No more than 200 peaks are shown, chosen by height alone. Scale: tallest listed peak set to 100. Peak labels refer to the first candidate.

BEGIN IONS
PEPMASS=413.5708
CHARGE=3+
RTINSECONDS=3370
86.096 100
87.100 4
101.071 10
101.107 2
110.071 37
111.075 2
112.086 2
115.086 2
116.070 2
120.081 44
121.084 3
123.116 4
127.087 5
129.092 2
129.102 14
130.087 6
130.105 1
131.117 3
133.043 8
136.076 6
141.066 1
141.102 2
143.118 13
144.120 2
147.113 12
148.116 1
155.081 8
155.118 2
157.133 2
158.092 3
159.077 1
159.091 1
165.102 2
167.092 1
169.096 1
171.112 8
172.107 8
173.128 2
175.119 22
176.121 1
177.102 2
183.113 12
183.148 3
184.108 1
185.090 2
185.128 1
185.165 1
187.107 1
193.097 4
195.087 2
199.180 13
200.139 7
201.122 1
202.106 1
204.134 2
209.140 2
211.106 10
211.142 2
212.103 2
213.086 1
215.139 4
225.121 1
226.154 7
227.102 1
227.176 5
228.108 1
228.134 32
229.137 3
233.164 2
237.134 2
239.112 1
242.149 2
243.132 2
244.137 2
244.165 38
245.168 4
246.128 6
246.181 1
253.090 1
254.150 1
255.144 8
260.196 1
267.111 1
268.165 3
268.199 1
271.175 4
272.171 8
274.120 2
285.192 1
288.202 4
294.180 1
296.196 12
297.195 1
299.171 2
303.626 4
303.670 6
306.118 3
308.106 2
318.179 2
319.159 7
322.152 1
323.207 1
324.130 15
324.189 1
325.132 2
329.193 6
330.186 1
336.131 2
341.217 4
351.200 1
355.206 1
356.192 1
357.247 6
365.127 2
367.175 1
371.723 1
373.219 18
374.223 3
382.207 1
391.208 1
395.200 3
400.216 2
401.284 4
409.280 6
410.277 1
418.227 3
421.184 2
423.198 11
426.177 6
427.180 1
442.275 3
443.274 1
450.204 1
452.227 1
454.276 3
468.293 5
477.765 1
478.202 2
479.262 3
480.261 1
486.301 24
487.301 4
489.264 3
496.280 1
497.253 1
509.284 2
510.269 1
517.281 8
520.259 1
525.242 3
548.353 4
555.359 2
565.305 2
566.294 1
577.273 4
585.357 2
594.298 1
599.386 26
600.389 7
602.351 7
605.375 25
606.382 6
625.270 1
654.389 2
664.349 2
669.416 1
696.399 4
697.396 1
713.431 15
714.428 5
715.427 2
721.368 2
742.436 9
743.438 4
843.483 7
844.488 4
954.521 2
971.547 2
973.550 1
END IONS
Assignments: 86.096 (Imm-L/I) | 120.081 (Imm-F) | 110.071 (Imm-H) | 605.375 (y5) | 175.119 (y1) | 101.071 (Imm-Q) | 742.436 (y6) | 155.081 (b2) | 843.483 (y7) | 606.382 (y5 isotope) | 127.087 (a2) | 548.353 (y4) | 288.202 (y2) | 401.284 (y3) | 87.100 (Imm-L/I isotope) | 743.438 (y6 isotope) | 271.175 (y2-NH3) | 844.488 (y7 isotope) | 158.092 (y1-NH3) | 268.165 (b3) | 479.262 (b5-H2O) | 121.084 (Imm-F isotope) | 299.171 (GLQ internal) | 400.216 (GLQT internal) | 318.179 (GFI internal) | 112.086 (Imm-R-NH3) | 971.547 (y8) | 111.075 (Imm-H isotope) | 954.521 (y8-NH3) | 176.121 (y1 isotope) | 371.723 (y6++) | 480.261 (b5-H2O isotope) | 477.765 (y8-NH3++)
Interpretation: PGLQTHGFIIR [99%]
PTMs: none | Molecular formula: C57H91N17O14 | Calculated mass: 1237.6931 Da | Precursor mass error: -2.1 ppm | Share of listed intensity explained: 35% | Bond coverage: 9 of 10 | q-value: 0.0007 | Source protein: Protein RRP5 homolog (PDCD11, Q14690) | Location: 541-551 | Taxon: Homo sapiens

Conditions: Species listed for the study: Caenorhabditis elegans and Homo sapiens. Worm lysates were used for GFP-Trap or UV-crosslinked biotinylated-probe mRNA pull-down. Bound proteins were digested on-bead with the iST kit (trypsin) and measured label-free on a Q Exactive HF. The enzyme used for digestion was trypsin. Which instrument and fragmentation? Q Exactive HF and HCD.